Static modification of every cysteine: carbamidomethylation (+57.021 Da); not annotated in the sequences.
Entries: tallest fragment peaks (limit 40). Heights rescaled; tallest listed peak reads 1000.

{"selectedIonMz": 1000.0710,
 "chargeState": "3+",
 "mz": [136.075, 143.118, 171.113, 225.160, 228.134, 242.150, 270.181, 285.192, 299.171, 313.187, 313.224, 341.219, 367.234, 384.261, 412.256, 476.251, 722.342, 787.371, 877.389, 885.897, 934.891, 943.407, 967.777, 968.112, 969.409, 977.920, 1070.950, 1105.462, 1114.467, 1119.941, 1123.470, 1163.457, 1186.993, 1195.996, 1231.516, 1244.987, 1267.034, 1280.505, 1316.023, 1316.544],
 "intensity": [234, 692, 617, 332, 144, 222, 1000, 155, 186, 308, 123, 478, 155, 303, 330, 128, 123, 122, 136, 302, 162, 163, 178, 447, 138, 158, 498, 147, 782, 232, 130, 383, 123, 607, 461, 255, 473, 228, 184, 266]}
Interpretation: no reliable match

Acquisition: The sample derives from Homo sapiens. The measurements were made on Orbitrap Fusion.